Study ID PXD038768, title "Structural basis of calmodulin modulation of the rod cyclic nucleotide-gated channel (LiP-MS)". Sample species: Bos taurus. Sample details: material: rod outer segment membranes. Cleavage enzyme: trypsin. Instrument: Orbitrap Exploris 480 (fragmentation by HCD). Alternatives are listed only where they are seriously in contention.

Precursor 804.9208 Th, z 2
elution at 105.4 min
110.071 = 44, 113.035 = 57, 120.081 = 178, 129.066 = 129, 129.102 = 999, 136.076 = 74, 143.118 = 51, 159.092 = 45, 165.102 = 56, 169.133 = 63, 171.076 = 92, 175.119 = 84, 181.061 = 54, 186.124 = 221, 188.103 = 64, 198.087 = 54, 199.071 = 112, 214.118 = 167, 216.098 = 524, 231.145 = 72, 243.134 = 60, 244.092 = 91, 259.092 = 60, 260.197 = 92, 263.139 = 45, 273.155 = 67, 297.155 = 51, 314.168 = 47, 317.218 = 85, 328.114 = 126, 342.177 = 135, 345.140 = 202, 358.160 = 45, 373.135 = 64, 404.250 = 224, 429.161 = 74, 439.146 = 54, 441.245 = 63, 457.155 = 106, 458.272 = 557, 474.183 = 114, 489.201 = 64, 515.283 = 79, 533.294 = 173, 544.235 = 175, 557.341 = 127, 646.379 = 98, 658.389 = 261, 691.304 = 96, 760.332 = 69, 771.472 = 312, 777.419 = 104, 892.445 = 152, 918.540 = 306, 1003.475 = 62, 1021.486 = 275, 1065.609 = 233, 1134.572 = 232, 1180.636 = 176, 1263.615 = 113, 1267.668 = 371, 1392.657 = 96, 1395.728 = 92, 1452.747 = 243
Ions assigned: 175.119: y_1 +R, 458.272: y_4 +PVS, 557.341: y_5 +V, 658.389: y_6 +T, 771.472: y_7 +L, 918.540: y_8 +F, 1065.609: y_9 +F, 1180.636: y_10 +D, 1267.668: y_11 +S, 1395.728: y_12 +Q, 1452.747: y_13 +G, 214.118: b_2 +(+57.02)-VG, 342.177: b_3 +Q, 544.235: b_5 +SD, 691.304: b_6 +F, 441.245: y_4-NH3, 129.102: a_1, 186.124: a_2, 188.103: int. QS-CO, 198.087: int. QS-H2O, 216.098: int. QS, 120.081: F immonium
Match: (+57.02)-VGQSDFFLTVPVSR
How sure: probable, 90%
Modified residues: carbamidomethylation on the N-terminus
Formula: C73H113N19O22
Monoisotopic mass: 1607.8308 Da
Error: -2.3 ppm
Bonds covered: 11 of 13
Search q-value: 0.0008
From protein: Retinol-binding protein 3 (RBP3, P12661)
Location: 271-284
Neutral mass: 1607.827 Da
Stretches of unproven order: P11-S13